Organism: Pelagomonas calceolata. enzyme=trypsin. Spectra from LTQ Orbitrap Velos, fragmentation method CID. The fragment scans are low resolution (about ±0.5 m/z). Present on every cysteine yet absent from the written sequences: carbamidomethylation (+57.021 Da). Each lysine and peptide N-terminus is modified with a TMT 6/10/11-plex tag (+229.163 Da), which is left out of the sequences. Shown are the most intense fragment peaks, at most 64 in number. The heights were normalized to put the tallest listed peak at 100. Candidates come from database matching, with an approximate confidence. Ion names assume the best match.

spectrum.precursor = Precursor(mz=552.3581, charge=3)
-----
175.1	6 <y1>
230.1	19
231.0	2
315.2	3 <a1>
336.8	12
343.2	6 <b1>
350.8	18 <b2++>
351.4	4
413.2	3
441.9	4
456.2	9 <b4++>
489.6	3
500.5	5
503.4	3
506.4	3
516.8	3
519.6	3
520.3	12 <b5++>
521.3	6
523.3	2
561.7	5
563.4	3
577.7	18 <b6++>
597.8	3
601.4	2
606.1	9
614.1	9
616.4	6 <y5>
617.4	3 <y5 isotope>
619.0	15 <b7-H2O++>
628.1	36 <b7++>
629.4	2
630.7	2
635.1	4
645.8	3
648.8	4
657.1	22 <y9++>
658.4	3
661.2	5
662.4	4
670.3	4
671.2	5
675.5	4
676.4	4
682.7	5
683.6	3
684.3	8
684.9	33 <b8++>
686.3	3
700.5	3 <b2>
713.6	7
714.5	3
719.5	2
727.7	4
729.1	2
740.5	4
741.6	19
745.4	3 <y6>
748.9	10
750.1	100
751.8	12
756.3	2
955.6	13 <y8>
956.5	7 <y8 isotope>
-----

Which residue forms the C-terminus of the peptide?
R, that is, arginine.

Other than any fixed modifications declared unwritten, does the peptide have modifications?
Nope.

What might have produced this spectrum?
LKPLENTLIR, very high, 99%

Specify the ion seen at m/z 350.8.
The ion b2++ gives the peak at m/z 350.8; it corresponds to the first 2 residues (LK), charge 2+.